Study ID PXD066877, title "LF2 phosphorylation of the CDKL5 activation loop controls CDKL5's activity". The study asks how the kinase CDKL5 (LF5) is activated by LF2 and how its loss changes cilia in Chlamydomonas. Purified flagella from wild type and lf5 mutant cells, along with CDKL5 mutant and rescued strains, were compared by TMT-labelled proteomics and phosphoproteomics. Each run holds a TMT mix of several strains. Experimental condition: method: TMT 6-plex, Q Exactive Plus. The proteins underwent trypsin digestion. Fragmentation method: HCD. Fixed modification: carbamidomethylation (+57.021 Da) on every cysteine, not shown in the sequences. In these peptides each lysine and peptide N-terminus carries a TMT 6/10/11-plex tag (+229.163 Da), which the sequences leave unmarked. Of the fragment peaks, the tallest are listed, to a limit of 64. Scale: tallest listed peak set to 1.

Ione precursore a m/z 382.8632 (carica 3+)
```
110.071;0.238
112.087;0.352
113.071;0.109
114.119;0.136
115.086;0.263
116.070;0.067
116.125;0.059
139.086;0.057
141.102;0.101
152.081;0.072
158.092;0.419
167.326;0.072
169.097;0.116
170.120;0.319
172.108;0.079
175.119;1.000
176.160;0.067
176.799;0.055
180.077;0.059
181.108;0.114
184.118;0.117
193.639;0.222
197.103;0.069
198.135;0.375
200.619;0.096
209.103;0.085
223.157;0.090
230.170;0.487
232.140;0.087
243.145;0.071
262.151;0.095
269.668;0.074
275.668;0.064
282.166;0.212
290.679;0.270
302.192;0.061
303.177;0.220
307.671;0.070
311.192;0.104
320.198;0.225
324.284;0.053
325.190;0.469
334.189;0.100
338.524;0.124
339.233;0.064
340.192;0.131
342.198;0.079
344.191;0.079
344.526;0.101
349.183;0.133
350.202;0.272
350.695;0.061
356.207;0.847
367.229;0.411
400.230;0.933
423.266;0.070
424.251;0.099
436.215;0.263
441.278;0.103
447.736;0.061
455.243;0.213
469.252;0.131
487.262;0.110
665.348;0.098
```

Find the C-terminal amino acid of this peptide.
R = arginine.

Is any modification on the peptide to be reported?
Modified: yes (phosphorylation on S4).

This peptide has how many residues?
Residues: 8.

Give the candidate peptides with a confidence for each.
HGRS[Phospho]PAGR (prob. 99%)

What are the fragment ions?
[(175.119, "y1"), (232.140, "y2"), (303.177, "y3"), (400.230, "y4"), (200.619, "y4^2+"), (367.229, "b1"), (184.118, "b1^2+"), (424.251, "b2"), (290.679, "b3^2+"), (158.092, "y1-17"), (469.252, "y5-98"), (282.166, "b3-17^2+"), (325.190, "b4-98^2+"), (339.233, "a1"), (350.202, "precursor-98^3+"), (141.102, "PA-28 internal"), (169.097, "PA internal"), (110.071, "H immonium"), (112.087, "R-17 immonium"), (230.170, "intact tag")]

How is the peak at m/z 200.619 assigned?
The signal at m/z 200.619 is annotated y4^2+: the last 4 residues (PAGR), charge 2+.

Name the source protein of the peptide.
Uncharacterized protein (CHLRE_10g440550v5, A0A2K3DAH4), residues 3125 to 3132.